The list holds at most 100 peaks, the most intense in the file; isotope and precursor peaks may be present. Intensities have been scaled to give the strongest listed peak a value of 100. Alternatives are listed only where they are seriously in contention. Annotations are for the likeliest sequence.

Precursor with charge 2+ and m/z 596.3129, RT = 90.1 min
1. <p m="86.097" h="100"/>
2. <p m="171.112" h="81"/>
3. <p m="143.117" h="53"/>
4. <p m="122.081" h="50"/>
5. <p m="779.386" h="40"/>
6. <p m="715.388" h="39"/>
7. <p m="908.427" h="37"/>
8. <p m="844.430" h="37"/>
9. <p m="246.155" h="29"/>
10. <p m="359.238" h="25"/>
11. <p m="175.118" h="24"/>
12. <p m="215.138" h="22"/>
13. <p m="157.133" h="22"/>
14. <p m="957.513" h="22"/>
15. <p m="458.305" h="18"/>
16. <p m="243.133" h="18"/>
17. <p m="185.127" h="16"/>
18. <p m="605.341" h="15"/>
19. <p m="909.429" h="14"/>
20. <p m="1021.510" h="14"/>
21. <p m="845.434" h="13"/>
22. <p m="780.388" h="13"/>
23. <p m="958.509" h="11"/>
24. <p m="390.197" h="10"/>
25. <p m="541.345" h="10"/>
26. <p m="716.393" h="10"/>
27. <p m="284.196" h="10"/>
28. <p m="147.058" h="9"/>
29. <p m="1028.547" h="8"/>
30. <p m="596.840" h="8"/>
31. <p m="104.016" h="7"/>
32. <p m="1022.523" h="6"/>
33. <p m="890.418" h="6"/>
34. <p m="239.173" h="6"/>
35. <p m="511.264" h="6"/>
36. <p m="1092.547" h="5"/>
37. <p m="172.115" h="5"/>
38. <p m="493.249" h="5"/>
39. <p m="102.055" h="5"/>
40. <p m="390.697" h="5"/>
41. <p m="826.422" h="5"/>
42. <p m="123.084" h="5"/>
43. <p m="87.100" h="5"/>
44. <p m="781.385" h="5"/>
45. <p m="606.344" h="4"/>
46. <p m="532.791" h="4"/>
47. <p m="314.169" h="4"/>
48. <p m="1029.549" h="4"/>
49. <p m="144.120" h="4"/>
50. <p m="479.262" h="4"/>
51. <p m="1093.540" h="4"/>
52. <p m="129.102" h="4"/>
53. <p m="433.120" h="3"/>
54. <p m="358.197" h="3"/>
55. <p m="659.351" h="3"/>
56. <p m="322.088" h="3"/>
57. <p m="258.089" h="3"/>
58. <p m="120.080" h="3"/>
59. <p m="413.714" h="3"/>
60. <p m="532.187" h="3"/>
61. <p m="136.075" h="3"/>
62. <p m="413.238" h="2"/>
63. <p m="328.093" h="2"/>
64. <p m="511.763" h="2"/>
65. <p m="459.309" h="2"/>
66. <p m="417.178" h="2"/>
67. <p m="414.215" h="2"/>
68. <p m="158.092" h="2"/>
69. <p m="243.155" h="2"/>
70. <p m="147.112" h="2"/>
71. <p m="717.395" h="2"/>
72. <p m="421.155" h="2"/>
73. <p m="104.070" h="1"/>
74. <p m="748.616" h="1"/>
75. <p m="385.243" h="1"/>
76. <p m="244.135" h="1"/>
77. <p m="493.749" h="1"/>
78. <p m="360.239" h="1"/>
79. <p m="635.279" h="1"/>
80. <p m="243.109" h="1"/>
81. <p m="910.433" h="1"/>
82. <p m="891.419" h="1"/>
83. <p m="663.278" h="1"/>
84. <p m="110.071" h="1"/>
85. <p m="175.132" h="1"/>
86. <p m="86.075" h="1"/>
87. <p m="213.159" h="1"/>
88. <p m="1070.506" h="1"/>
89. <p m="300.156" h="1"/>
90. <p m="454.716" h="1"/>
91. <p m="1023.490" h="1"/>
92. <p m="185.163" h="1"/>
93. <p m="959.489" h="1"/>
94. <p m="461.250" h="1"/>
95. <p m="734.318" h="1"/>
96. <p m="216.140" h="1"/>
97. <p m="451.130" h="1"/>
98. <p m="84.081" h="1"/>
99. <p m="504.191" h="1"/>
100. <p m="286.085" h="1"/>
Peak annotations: y1 +R = 175.118 | y2 +A = 246.155 | y3 +L = 359.238 | y4 +V = 458.305 | y5 +M(+15.99) = 605.341 | y6 +C(+71.04) = 779.386 | y6++ = 390.197 | y7 +E = 908.427 | y7++ = 454.716 | y8 +L = 1021.510 | y8++ = 511.264 | y9 +A = 1092.547 | b2 +VA = 171.112 | b3 +L = 284.196 | b4 +E = 413.238 | b6 +C(+71.04)M(+15.99) = 734.318 | y1-NH3 = 158.092 | y5-CH4SO = 541.345 | y6-CH4SO = 715.388 | y6-CH4SO++ = 358.197 | y7-CH4SO = 844.430 | y7-H2O = 890.418 | y8-CH4SO = 957.513 | y8-CH4SO++ = 479.262 | y9-CH4SO = 1028.547 | a2 = 143.117 | a4 = 385.243 | int(AL-CO) = 157.133 | int(AL) = 185.127 | int(VL-CO) = 185.163 | int(VL) = 213.159 | int(LE-CO) = 215.138 | int(LE) = 243.133 | int(ALE) = 314.169 | int(C(+71.04)M(+15.99)) = 322.088 | int(LEC(+71.04)) = 417.178 | int(C(+71.04)M(+15.99)V) = 421.155 | int(EC(+71.04)M(+15.99)-H2O) = 433.120 | int(EC(+71.04)M(+15.99)) = 451.130 | Imm-L/I = 86.097 | Imm-E = 102.055 | Imm-L/I isotope = 87.100 | a2 isotope = 144.120 | b2 isotope = 172.115 | int(LE-CO) isotope = 216.140 | int(LE) isotope = 244.135 | y3 isotope = 360.239 | y6++ isotope = 390.697 | y4 isotope = 459.309 | y8++ isotope = 511.763 | y5 isotope = 606.344 | y6-CH4SO isotope = 716.393 | y6-CH4SO 2nd isotope = 717.395 | y6 isotope = 780.388 | y6 2nd isotope = 781.385 | y7-CH4SO isotope = 845.434 | y7-H2O isotope = 891.419 | y7 isotope = 909.429 | y7 2nd isotope = 910.433 | y8-CH4SO isotope = 958.509 | y9-CH4SO isotope = 1029.549
First choice: VALEC(+71.04)M(+15.99)VLAR
P(correct): 90%
Not ruled out: none in contention
Monoisotopic mass: 1190.6152 Da
Precursor mass error: -3.3 ppm
Share of listed intensity explained: 84%
Bond coverage: 9 of 9
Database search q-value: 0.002
Observed mass: 1190.611 Da
Stretches of unproven order: none

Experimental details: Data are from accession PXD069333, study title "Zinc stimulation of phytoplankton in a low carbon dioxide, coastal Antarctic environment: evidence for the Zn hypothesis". Conditions of this sample: organism: marine phytoplankton community (marine metagenome); material: seawater particulate biomass on GFF filter; setting: coastal Antarctic surface ocean, shipboard incubation. The proteins were cleaved with trypsin. Source instrument: Orbitrap Fusion.